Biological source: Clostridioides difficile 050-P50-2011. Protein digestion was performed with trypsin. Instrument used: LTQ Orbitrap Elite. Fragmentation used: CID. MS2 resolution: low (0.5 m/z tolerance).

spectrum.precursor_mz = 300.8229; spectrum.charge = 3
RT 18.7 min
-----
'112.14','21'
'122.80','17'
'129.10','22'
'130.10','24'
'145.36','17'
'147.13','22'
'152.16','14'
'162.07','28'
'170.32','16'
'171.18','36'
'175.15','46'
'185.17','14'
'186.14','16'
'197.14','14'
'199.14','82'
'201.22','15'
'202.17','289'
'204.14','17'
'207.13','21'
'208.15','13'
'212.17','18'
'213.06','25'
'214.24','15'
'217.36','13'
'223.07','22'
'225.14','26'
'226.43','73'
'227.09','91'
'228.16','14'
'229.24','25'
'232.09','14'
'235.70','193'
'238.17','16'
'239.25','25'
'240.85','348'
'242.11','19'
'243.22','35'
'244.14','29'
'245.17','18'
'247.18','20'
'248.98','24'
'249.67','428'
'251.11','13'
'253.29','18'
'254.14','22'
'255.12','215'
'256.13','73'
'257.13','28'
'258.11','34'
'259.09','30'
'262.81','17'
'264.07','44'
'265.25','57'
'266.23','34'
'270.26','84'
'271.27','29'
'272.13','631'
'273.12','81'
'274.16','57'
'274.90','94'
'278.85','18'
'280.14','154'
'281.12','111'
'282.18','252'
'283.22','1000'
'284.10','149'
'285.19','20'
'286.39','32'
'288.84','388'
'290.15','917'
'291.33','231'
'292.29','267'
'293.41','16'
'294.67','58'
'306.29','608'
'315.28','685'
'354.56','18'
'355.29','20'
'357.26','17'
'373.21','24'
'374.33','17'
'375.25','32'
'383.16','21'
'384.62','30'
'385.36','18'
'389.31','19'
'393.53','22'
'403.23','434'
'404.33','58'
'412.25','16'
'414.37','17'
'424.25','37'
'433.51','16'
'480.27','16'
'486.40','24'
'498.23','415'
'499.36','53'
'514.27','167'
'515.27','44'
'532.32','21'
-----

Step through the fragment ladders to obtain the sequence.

At charge 3+, a precursor m/z of 300.8229 gives a neutral mass of 899.447 Da.

Stepping through the y ions from the C-terminus, beginning from water plus a proton (19.018):
y1 175.15: +156.13 = R
y2 290.15: +115.00 = D
y3 403.23: +113.08 = L/I
y4 532.32: +129.09 = E
Taking the last y ion from MH+ leaves 368.13 = an unread stretch

b-ion series, N-terminus onward, starting at 1.007 (a proton):
b2 272.13: +271.12 = a gap that may be D + R (this step gives no order)
b4 498.23: +226.10 = a gap that may be E + P, or L/I + L/I (this step gives no order)
The gap from the last b ion to the whole peptide (MH+, less water) is 384.21, which corresponds to an unread stretch

The complement of y 532.32 lies 97.01 from b 272.13: P

Partial sequence: {271.12}PELDR. Each L may be isoleucine.

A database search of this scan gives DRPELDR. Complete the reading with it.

- DR: calculated 271.128, observed 271.12
Peptide mass: 899.446 Da (calculated).

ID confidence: 0.99
Matched peaks:
y2: 290.15
y5^2+: 315.28
b2: 272.13
b5^2+: 306.29
y3: 403.23
b4^2+: 249.67
b4: 498.23
b4-18^2+: 240.85
y3^2+: 202.17
b2-17: 255.12
y3 isotope: 404.33
b4 isotope: 499.36
y1: 175.15
y4: 532.32